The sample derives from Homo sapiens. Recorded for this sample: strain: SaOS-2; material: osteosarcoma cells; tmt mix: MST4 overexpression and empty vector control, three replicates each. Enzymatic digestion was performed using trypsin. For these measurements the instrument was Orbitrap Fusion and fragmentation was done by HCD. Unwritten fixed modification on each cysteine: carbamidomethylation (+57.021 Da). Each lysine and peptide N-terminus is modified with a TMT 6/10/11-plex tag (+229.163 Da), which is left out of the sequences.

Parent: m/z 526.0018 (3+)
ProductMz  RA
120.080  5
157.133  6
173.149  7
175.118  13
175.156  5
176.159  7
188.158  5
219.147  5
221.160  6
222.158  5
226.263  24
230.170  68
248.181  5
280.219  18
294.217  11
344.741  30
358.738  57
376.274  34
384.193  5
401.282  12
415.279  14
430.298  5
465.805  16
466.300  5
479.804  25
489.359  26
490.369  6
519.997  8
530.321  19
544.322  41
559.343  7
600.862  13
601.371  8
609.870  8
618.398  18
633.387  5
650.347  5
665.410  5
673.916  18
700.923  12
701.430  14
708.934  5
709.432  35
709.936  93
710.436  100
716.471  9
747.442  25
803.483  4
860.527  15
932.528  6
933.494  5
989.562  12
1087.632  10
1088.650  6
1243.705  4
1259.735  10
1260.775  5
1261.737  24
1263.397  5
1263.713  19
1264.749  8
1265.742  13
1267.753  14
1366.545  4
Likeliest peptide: KEIEELK (confidence 0.35); else KELEEIK (confidence 0.30); else KELEELK (confidence 0.30)
Identified fragments (best match): [(230.170, "tag ion"), (358.738, "b2(2+)"), (544.322, "b5(2+)"), (376.274, "y1"), (489.359, "y2"), (747.442, "y4"), (479.804, "b4(2+)"), (618.398, "y3"), (860.527, "y5"), (415.279, "b3(2+)"), (600.862, "b6(2+)"), (989.562, "y6"), (294.217, "b1(2+)"), (1087.632, "b5"), (716.471, "b2"), (519.997, "precursor-18(3+)"), (601.371, "y3-17")]